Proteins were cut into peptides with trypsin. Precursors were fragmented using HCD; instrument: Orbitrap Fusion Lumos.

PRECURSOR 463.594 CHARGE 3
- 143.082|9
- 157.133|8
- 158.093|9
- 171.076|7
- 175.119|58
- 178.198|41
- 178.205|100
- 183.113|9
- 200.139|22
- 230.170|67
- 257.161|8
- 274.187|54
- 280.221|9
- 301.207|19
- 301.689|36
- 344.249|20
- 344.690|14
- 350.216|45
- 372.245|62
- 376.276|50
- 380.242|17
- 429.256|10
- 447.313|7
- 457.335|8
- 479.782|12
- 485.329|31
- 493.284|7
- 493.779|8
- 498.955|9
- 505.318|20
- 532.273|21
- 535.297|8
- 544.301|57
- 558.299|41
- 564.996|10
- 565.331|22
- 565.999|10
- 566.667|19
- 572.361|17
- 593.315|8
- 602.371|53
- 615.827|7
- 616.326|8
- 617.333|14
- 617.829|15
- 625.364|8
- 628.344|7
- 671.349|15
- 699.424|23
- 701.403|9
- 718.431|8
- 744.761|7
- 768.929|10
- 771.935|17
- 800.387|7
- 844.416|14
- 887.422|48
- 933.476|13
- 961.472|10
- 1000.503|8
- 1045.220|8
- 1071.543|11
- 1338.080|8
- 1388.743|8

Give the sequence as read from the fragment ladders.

Charge 3+ and m/z 463.594 put the neutral mass of the precursor at 1387.760 Da.

y series read C-terminus first; origin at water plus a proton (19.018):
y1 175.119: +156.101 = R
y2 274.187: +99.068 = V
y4 532.273: +258.086 = maybe E + E
The gap from the last y ion to the whole peptide (MH+) is 856.49, which corresponds to a gap (residues unknown)

b fragments, read from the N-terminus, starting with one proton (1.007):
b1 301.207: +300.200 = A with the terminal +229.16
b2 372.245: +71.038 = A
b3 485.329: +113.084 = L/I
b4 572.361: +87.032 = S
b5 701.403: +129.042 = E

Across the two ladders, b 701.403 to the complement of y 532.273: 156.10 = R

The steps fix [TMT6plex]-AALSER[258.086 Da]VR, where a mass stands for residues that they leave open. L stands for leucine or isoleucine, which have the same mass.

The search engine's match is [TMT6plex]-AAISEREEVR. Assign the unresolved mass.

EE accounts for the 258.086 gap (calc. 258.085).
Whole peptide: calculated 1387.762 Da, measured 1387.760.

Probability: 99%
Fragment annotation: 175.12: y1; 274.19: y2; 532.27: y4; 344.69: y5++; 301.21: b1; 372.25: b2; 485.33: b3; 572.36: b4; 701.40: b5; 429.26: b6++; 493.78: b7++; 558.30: b8++; 158.09: y1-NH3; 257.16: y2-NH3; 671.35: y5-NH3; 800.39: y6-NH3; 887.42: y7-NH3; 1000.50: y8-NH3; 1071.54: y9-NH3; 344.25: a2; 457.34: a3; 230.17: whole tag